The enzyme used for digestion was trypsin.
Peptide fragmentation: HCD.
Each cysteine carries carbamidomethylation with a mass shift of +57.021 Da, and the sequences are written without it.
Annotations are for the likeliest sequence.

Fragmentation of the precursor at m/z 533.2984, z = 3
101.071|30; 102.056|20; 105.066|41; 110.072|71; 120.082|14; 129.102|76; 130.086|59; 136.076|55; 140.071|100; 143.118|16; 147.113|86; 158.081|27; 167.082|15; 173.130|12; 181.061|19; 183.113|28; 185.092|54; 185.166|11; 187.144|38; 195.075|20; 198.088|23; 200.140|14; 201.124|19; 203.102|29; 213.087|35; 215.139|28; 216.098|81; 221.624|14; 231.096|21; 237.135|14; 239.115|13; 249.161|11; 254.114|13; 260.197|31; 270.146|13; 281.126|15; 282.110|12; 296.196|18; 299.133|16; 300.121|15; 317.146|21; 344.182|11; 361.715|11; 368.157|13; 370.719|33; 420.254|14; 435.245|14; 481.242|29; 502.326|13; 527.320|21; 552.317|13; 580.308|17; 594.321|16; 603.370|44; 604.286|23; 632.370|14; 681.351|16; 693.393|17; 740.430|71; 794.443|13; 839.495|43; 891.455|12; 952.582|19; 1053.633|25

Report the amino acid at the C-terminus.
Lysine, written K.

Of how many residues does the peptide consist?
Residues: 14.

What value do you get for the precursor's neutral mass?
1596.873 Da [(m/z − 1.00728) × 3].

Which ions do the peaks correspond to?
- y1, 147.113
- y2, 260.197
- y3^2, 187.144
- y4, 502.326
- y5, 603.370
- y6, 740.430
- y6^2, 370.719
- y7, 839.495
- y7^2, 420.254
- y8, 952.582
- y9, 1053.633
- y9^2, 527.320
- b2, 231.096
- y1-H2O, 129.102
- y1-NH3, 130.086
- y6-H2O^2, 361.715
- y11-NH3^2, 632.370
- b2-H2O, 213.087
- b3-H2O, 300.121
- a1, 102.056
- a2, 203.102
- int. VT-CO, 173.130
- int. VT-H2O, 183.113
- int. SQ-H2O, 198.088
- int. VT, 201.124
- int. TL, 215.139
- int. SQ, 216.098
- int. VH, 237.135
- int. HT, 239.115
- int. TSQ-H2O, 299.133
- int. TSQ, 317.146
- int. TEI, 344.182
- int. HTE, 368.157
- int. HTEI, 481.242
- imm Q, 101.071
- imm H, 110.072

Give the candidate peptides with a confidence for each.
  ETSQVTLVHTEILK [0.99]

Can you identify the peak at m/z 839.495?
The peak at m/z 839.495 is y7: the last 7 residues (VHTEILK), charge 1+.

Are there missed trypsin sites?
No site was missed.

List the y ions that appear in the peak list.
y1, y2, y3, y4, y5, y6, y7, y8 and y9.

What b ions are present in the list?
b2.